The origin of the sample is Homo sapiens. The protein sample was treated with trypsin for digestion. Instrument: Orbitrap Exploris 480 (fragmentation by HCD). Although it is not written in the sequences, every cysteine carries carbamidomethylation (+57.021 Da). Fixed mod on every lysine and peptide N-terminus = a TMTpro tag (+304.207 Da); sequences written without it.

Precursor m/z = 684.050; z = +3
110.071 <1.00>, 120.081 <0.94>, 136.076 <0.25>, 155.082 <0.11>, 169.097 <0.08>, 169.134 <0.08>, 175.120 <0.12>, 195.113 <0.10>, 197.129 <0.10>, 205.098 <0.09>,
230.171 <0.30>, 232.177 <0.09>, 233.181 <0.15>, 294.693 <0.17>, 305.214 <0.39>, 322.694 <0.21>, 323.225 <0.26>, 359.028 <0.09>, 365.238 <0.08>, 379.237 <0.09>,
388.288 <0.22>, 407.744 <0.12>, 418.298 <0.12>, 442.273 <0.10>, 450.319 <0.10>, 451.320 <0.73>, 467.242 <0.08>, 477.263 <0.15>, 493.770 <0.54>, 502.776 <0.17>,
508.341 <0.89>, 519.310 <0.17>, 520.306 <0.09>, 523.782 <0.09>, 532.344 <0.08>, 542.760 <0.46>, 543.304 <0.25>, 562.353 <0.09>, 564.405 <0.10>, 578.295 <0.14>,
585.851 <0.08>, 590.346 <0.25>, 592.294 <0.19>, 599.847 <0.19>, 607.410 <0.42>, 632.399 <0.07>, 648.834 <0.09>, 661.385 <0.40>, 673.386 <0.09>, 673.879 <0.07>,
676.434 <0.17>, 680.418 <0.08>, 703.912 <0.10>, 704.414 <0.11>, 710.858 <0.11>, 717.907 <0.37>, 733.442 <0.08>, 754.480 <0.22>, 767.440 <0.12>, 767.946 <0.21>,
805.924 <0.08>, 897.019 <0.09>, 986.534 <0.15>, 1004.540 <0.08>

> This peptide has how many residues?
Its length is 13 residues.

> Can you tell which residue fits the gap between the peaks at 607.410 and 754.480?
Difference 147.070, in line with phenylalanine (F) (residue mass 147.068).

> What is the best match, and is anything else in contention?
RNS[Phospho]LGGDVLFVGK [very strong, 99%]

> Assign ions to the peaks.
120.081,Imm-F
305.214,tag ion
322.694,b3-H3PO4²⁺
379.237,b4-H3PO4²⁺
407.744,b5-H3PO4²⁺
451.320,y1
493.770,b7-H3PO4²⁺
508.341,y2
542.760,b7²⁺
543.304,b8-H3PO4²⁺
592.294,b8²⁺
599.847,b9-H3PO4²⁺
607.410,y3
648.834,b9²⁺
673.386,b10-H3PO4²⁺
754.480,y4
986.534,b7-H3PO4